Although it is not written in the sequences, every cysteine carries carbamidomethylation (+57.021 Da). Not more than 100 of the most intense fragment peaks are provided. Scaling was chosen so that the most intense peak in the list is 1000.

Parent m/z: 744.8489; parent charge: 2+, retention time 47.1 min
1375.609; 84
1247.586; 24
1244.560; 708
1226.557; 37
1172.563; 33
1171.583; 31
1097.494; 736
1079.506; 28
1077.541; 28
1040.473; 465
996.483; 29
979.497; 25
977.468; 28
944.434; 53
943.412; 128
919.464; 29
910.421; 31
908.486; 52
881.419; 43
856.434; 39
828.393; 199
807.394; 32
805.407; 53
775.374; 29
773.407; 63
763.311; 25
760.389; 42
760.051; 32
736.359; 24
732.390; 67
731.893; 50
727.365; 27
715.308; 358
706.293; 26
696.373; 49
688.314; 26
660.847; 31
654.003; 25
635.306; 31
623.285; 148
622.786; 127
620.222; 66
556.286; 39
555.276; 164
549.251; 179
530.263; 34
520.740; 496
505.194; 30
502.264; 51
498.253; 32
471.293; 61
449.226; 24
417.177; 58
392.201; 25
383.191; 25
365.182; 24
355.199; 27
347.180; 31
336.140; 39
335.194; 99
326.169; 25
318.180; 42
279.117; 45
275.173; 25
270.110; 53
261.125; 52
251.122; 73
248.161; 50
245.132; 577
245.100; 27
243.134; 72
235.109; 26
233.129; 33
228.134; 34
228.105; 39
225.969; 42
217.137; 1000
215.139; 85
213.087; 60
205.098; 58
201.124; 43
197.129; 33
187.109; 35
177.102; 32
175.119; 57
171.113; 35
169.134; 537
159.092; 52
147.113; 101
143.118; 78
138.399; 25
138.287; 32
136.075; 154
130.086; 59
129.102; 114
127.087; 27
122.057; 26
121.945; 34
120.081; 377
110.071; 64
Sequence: IMFGPDICGYSTK (confident)
Modifications: only the fixed ones; Calculated monoisotopic mass: 1487.6789 Da; Mass error: +2.9 ppm; Intensity explained: 70%; Backbone bonds with an ion: 12 of 12; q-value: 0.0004; Observed mass: 1487.683 Da; Peptide ends: one end was not made by the enzyme; Order not fixed by the main ion series: none
Annotation:
m/z 147.113: y1
m/z 248.161: y2
m/z 335.194: y3
m/z 498.253: y4
m/z 555.276: y5
m/z 715.308: y6
m/z 828.393: y7
m/z 943.412: y8
m/z 1040.473: y9
m/z 520.740: y9++
m/z 1097.494: y10
m/z 549.251: y10++
m/z 1244.560: y11
m/z 622.786: y11++
m/z 1375.609: y12
m/z 688.314: y12++
m/z 245.132: b2
m/z 392.201: b3
m/z 449.226: b4
m/z 129.102: y1-H2O
m/z 130.086: y1-NH3
m/z 1226.557: y11-H2O
m/z 217.137: a2
m/z 177.102: int. FG-CO
m/z 205.098: int. FG
m/z 213.087: int. PD
m/z 251.122: int. MF-CO
m/z 270.110: int. GPD
m/z 279.117: int. MF
m/z 326.169: int. PDI
m/z 336.140: int. MFG
m/z 383.191: int. GPDI
m/z 417.177: int. FGPD
m/z 120.081: imm(F)
m/z 136.075: imm(Y)
m/z 623.285: y11++ isotope

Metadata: Species sampled: Scophthalmus maximus. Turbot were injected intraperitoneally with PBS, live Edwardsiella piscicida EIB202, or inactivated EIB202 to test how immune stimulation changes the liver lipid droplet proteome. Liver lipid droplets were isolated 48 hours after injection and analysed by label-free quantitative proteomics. Recorded for this sample: material: liver lipid droplets; time: 48 hours post-injection; treatment: PBS injection (control). Proteins were subjected to digestion with trypsin. Data were collected with HCD fragmentation on Q Exactive HF.